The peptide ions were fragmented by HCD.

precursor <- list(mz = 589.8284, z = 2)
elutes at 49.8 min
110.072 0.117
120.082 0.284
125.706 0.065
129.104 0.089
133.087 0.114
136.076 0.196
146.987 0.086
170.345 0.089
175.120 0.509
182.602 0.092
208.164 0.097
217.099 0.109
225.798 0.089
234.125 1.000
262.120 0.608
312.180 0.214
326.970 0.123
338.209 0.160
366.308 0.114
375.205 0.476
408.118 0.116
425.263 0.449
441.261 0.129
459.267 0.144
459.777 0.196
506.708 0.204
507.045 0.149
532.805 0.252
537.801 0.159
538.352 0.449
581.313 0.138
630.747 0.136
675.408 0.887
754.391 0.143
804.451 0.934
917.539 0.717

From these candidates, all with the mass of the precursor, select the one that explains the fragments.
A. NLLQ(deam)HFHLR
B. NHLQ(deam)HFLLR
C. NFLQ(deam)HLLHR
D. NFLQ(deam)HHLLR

Answer: C, NFLQ(deam)HLLHR. The number of matched b and y ions is 4 for A, 2 for B, 13 for C and 10 for D.

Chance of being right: 99%
Annotated peaks: y1 at 175.120, y2 at 312.180, y3 at 425.263, y4 at 538.352, y5 at 675.408, y5(2+) at 338.209, y6 at 804.451, y7 at 917.539, y7(2+) at 459.267, y8(2+) at 532.805, b2 at 262.120, b3 at 375.205, b6 at 754.391, a2 at 234.125, p-NH3(2+) at 581.313, imm H at 110.072, imm F at 120.082